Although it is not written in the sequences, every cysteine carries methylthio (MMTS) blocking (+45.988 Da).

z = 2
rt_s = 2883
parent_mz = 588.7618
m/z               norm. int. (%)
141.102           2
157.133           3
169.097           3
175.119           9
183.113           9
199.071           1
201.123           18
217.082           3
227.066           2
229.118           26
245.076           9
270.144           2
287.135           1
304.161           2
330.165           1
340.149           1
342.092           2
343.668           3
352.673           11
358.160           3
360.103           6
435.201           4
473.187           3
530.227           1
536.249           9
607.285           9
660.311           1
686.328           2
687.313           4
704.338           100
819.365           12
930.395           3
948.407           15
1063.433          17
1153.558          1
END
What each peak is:
mz,ion
175.119,y1 +R
304.161,y2 +E
435.201,y3 +M
536.249,y4 +T
607.285,y5 +A
704.338,y6 +P
352.673,y6²⁺
819.365,y7 +D
948.407,y8 +E
1063.433,y9 +D
229.118,b2 +LD
358.160,b3 +E
473.187,b4 +D
287.135,y2-NH3
686.328,y6-H2O
687.313,y6-NH3
343.668,y6-H2O²⁺
930.395,y8-H2O
340.149,b3-H2O
201.123,a2
330.165,a3
141.102,internal-PA-CO
169.097,internal-PA
217.082,internal-DE-CO
227.066,internal-DE-H2O
245.076,internal-DE
270.144,internal-PAT
342.092,internal-DED-H2O
360.103,internal-DED
530.227,internal-PATME
Peptide call: LDEDPATMER
Match confidence: 99%
Elemental formula: C47H77N13O20S; Theoretical neutral mass: 1175.5129 Da; Cleavages seen: 9 of 9; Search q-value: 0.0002; Peptide ends: one end was not made by the enzyme; Stretches of unproven order: none

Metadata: The sample was prepared from Marchantia polymorpha. Cleavage enzyme: trypsin. Fragmentation by HCD; spectra measured on Orbitrap Exploris 480.